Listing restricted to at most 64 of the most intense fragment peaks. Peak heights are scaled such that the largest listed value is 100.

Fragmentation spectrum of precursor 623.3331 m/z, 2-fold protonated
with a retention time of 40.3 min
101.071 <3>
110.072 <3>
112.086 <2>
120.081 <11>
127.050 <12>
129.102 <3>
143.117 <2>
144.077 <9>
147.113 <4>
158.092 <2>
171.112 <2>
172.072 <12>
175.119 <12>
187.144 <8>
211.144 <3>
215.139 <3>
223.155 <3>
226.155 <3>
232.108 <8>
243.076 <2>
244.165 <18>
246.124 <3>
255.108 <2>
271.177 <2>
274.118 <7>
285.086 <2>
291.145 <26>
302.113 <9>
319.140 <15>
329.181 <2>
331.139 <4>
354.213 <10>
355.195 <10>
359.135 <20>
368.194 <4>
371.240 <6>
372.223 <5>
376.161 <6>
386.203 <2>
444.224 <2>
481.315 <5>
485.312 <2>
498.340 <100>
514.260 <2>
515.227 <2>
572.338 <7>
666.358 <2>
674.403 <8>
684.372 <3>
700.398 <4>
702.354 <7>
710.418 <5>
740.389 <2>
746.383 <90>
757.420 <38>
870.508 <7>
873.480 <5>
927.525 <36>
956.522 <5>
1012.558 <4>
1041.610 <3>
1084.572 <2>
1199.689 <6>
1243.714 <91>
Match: (+57.02)-NFGIGQSIQPK
Assignment confidence: 0.75
Peak identities: y7 (757.420); y9 (927.525); a2 (291.145); b3-NH3 (359.135); y2 (244.165); b2 (319.140); b1 (172.072); immonium F (120.081); y3-NH3 (355.195); y3-H2O (354.213); a1 (144.077); b2-NH3 (302.113); y8 (870.508); y5 (572.338); b3 (376.161); y3 (372.223); y6 (700.398); y1 (147.113); y1-H2O (129.102); y2-H2O (226.155); immonium Q (101.071); int IGQS (386.203); int QSI (329.181); y4 (485.312); y7-NH3 (740.389)

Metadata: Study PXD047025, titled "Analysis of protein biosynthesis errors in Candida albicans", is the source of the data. The sample comes from Candida albicans. Experimental condition: strain: T0; genotype: wild type; material: cells; medium: YPD; time: exponential phase (OD 1.0-1.5). The proteins underwent trypsin digestion. Data were collected on Q Exactive.